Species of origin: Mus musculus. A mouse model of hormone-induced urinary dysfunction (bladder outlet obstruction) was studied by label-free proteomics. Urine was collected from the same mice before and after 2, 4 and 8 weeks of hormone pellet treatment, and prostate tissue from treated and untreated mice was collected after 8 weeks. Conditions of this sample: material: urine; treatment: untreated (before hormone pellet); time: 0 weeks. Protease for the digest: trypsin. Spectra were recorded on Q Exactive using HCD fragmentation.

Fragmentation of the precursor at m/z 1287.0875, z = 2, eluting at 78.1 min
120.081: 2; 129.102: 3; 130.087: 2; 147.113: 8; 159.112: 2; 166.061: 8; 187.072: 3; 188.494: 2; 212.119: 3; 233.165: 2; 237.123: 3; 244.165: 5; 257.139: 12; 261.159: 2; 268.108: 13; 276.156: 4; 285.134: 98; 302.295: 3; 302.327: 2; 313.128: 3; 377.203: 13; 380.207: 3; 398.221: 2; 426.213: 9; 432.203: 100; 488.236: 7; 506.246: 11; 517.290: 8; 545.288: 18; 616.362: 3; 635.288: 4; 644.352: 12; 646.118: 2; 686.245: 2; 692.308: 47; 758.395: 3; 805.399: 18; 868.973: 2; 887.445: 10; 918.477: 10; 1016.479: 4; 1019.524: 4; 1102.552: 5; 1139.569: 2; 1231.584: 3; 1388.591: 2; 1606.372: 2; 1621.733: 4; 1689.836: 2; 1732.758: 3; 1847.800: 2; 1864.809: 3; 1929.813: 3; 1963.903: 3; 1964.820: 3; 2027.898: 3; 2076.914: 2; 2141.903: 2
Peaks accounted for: {"b3": 432.20, "b2": 285.13, "y6": 692.31, "b4": 545.29, "y7": 805.40, "y3": 377.20, "a2": 257.14, "b5": 644.35, "y4": 506.25, "b7": 887.45, "y8": 918.48, "y1": 147.11, "a4": 517.29, "y4-H2O": 488.24, "b8": 1016.48, "y9": 1019.52, "y2": 276.16, "y14-CH4SO": 1621.73, "y5": 635.29, "y16-CH4SO": 1864.81, "a5": 616.36, "y1-H2O": 129.10, "b6": 758.40, "int. GE": 187.07, "int. FI": 261.16, "b11-H2O": 1388.59, "y1-NH3": 130.09, "immonium F": 120.08, "int. HFI": 398.22, "int. FI-CO": 233.17}
Match: FHFIVNEEC(cam)TEM(ox)TLIGEETEK picked at isotope +1
Assignment confidence: very high
Mods: carbamidomethylation on C9 and oxidation on M12 | Elemental formula: C111H170N26O40S2 | Share of listed intensity explained: 81% | Backbone bonds with an ion: 16 of 20 | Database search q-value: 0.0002 | Residues whose order the peaks leave open: F1-H2, C9-M12